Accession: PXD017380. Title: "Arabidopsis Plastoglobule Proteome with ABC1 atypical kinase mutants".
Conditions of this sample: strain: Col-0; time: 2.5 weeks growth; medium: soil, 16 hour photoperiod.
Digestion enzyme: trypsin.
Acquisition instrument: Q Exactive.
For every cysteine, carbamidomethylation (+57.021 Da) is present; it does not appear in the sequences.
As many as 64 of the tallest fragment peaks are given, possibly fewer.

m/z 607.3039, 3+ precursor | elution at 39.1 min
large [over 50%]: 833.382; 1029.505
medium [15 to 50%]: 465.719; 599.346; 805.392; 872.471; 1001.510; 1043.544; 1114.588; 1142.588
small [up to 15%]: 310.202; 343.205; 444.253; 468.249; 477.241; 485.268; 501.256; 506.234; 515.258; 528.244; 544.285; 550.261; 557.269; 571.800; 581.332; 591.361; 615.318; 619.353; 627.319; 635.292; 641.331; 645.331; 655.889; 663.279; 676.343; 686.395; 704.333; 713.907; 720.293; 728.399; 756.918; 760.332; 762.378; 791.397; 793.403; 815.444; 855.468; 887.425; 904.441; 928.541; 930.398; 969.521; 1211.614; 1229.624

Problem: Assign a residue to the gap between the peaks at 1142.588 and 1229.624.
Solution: A residue mass of 87.032, that of serine (S), matches the observed gap of 87.036.

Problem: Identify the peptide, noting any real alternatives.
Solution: GIDRDFEPVLSM[+15.9949]TPLN
Reliability: 0.99

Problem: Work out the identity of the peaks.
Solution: {"444.253": "y4", "791.397": "y7", "557.269": "b5", "704.333": "b6", "833.382": "b7", "465.719": "b8(2+)", "1029.505": "b9", "515.258": "b9(2+)", "1142.588": "b10", "571.800": "b10(2+)", "1229.624": "b11", "615.318": "b11(2+)", "872.471": "y8-18", "969.521": "y9-18", "1211.614": "b11-18", "676.343": "a6", "805.392": "a7", "1001.510": "a9", "1114.588": "a10", "544.285": "internal-PVLSM[+15.9949]", "645.331": "internal-PVLSM[+15.9949]T"}